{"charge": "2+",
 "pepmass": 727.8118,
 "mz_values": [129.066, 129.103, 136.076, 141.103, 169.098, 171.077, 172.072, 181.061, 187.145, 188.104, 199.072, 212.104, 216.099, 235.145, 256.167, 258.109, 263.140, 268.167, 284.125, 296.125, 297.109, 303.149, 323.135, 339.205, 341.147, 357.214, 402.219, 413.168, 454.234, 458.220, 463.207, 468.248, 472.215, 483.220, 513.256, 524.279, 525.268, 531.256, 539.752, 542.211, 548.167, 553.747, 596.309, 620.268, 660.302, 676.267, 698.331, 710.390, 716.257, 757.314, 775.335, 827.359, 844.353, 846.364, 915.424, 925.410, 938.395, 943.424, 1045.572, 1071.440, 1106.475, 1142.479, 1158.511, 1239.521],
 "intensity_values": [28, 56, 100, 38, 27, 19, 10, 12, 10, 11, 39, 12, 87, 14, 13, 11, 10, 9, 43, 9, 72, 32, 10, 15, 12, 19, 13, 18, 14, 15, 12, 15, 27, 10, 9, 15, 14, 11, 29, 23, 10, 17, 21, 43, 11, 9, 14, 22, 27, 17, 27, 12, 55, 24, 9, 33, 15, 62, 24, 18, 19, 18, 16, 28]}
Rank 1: TNPADEEC(+71.04)KVYD
How sure: fairly high
Also possible: nothing close
Modified residues: propionamide on C8
Precursor mass error: +4.1 ppm
Bond coverage: 7 of 11
Measured neutral mass: 1453.609 Da
Order not fixed by the main ion series: T1-N2, D5-E6, K9-V10, Y11-D12
Fragment matches:
y2: 297.109
y4: 524.279
y5: 698.331
y6: 827.359
y8: 1071.440
y9: 1142.479
y10: 1239.521
y10²⁺: 620.268
b2: 216.099
b7: 757.314
b10: 1158.511
y7-H2O: 938.395
b2-NH3: 199.072
b3-NH3: 296.125
a2: 188.104
int(PAD): 284.125
int(C(+71.04)KV): 402.219
int(PADE): 413.168
int(PADEE): 542.211
int(DEEC(+71.04)): 548.167
int(PADEEC(+71.04)): 716.257
imm(Y): 136.076

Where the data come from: organism=Arabidopsis thaliana. Conditions of this sample: strain: Col-0; genotype: wild type; material: seedlings (cotyledons); treatment: none (no lincomycin); time: 6 days after sowing; extract: soluble protein fraction. Peptides were generated by digestion with trypsin. Run on Q Exactive.